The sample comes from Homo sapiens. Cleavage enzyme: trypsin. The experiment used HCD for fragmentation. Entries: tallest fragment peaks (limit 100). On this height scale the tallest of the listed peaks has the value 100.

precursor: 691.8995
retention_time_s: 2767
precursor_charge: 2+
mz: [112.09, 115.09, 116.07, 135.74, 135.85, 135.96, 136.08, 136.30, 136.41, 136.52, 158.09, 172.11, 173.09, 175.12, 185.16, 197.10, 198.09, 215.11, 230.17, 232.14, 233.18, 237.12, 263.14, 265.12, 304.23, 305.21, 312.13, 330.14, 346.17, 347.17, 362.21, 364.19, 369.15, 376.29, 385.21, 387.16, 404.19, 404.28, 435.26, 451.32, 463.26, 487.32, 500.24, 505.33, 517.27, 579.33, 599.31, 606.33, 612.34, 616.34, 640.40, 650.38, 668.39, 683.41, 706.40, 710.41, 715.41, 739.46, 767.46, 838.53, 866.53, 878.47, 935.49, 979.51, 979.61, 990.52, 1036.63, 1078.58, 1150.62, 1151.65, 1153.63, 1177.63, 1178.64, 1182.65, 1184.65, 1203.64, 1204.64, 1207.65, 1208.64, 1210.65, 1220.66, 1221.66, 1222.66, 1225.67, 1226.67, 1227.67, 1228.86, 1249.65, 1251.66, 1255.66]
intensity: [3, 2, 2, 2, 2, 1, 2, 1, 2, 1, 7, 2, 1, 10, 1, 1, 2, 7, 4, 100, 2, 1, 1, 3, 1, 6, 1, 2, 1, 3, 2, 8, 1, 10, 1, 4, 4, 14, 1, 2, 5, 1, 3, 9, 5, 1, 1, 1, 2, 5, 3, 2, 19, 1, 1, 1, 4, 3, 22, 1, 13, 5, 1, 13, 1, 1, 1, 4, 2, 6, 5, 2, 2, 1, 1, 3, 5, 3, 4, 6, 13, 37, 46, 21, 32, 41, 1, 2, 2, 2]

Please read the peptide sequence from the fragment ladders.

Precursor record: m/z 691.8995 | charge 2+ | neutral mass 1381.784 Da.

We read the y series from the C-terminus, starting from water plus a proton (19.018):
y1 175.12: +156.10 = R
y2 232.14: +57.02 = G
y3 347.17: +115.03 = D
y4 404.19: +57.02 = G
y5 517.27: +113.08 = L/I
y6 616.34: +99.07 = V
y7 715.41: +99.07 = V
y8 878.47: +163.06 = Y
y9 979.51: +101.04 = T
From the last y ion to the whole peptide (MH+): 403.28 = V with the terminal +304.21

b ions: N-terminus first, starting mass one proton (1.007):
b1 404.28: +403.27 = V with the terminal +304.21
b2 505.33: +101.05 = T
b3 668.39: +163.06 = Y
b4 767.46: +99.07 = V
b5 866.53: +99.07 = V
b6 979.61: +113.08 = L/I
b7 1036.63: +57.02 = G
Final b -> MH+ less water: 328.15 = unidentified residues

[TMTpro]-VTYVVIGDGR is the matched peptide, and its calculated mass is 1381.789 Da. The steps do not tell L from I, so the letters chosen there are not shown by the ladders.

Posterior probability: 99%
Fragment ions: 175.12 = y1 | 232.14 = y2 | 347.17 = y3 | 404.19 = y4 | 517.27 = y5 | 616.34 = y6 | 715.41 = y7 | 878.47 = y8 | 979.51 = y9 | 404.28 = b1 | 505.33 = b2 | 668.39 = b3 | 767.46 = b4 | 866.53 = b5 | 979.61 = b6 | 1036.63 = b7 | 158.09 = y1-NH3 | 215.11 = y2-NH3 | 330.14 = y3-NH3 | 387.16 = y4-NH3 | 500.24 = y5-NH3 | 599.31 = y6-NH3 | 487.32 = b2-H2O | 650.38 = b3-H2O | 376.29 = a1 | 640.40 = a3 | 739.46 = a4 | 838.53 = a5 | 237.12 = internal TY-CO | 263.14 = internal YV | 265.12 = internal TY | 346.17 = internal TYV-H2O | 362.21 = internal YVV | 364.19 = internal TYV | 385.21 = internal VIGD | 463.26 = internal TYVV | 112.09 = imm(R-NH3) | 136.08 = imm(Y) | 305.21 = intact tag